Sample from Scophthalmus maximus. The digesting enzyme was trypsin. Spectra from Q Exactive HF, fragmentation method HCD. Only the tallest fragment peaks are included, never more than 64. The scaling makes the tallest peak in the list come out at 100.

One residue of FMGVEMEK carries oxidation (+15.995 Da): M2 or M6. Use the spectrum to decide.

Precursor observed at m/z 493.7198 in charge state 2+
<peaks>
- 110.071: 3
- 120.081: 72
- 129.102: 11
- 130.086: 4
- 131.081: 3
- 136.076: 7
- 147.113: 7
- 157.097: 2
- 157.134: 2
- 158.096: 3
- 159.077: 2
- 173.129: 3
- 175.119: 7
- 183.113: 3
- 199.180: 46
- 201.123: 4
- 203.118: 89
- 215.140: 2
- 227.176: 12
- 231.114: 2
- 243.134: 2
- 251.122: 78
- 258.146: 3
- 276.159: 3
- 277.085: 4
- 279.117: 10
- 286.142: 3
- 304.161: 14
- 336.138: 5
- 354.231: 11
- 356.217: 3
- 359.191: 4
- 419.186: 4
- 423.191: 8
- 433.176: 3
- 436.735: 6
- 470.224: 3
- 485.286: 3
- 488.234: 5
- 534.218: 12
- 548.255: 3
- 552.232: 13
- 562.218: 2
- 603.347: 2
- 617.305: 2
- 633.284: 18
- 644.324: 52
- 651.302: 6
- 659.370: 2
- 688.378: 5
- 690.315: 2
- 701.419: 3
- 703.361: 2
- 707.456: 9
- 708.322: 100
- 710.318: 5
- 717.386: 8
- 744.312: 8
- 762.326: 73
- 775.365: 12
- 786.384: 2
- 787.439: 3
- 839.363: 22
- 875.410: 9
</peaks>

The residue carrying it is M6: FMGVEM(+15.99)EK. Placement on M6 fits b2 at 279.117, y4 at 552.232 and y6 at 708.322; placement on M2 does not.

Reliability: 0.99
Fragment ions:
- Imm-F, 120.081
- y1-H2O, 129.102
- y1-NH3, 130.086
- y1, 147.113
- internal GV, 157.097
- a2, 251.122
- y2-H2O, 258.146
- y2, 276.159
- internal EM(+15.99), 277.085
- b2, 279.117
- internal GVE, 286.142
- b3, 336.138
- y3-CH4SO, 359.191
- y3, 423.191
- internal GVEM(+15.99), 433.176
- y4-CH4SO, 488.234
- y4-H2O, 534.218
- y4, 552.232
- y6-CH4SO, 644.324
- y5, 651.302
- y6-H2O, 690.315
- y6, 708.322
- y7-CH4SO, 775.365
- y7, 839.363